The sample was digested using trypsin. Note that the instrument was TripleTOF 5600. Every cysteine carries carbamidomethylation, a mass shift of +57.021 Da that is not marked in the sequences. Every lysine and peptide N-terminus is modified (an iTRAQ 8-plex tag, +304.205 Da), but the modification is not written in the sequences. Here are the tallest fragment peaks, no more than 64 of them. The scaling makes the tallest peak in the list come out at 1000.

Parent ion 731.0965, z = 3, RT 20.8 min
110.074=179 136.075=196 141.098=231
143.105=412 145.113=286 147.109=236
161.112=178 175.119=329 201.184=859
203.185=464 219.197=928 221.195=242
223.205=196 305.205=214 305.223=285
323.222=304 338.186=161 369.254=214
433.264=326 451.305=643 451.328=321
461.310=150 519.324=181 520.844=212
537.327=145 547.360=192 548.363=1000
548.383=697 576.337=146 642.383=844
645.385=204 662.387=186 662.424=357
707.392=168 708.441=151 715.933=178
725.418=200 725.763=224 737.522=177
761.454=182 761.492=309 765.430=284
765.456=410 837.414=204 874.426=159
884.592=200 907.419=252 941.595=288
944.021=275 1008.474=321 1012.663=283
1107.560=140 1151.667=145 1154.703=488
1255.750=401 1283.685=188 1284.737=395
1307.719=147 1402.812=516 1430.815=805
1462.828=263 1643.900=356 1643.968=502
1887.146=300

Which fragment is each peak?
548.363	y2
662.424	y3
761.492	y4
1307.719	y9
737.522	b1
369.254	b1++
884.592	b2
941.595	b3
520.844	b4++
1154.703	b5
642.383	b6++
1430.815	b7
765.456	b8++
1643.968	b9
645.385	y3-NH3
707.392	b7-NH3++
725.418	precursor-NH3+++

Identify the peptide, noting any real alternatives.
#1 KFGVNEFVNPK (99%)

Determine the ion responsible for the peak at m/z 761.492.
The identity of the m/z 761.492 peak is y4: the last 4 residues (VNPK), charge 1+.

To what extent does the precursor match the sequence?
Compared with the calculated m/z (731.1049), the error amounts to -11.5 ppm.

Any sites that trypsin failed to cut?
Uncut after K1; total 1.

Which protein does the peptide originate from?
Alcohol dehydrogenase 1 (Ahy_A07g033904, A0A445CAE3), residues 238 to 248 (not unique: other genes encoding it, 3).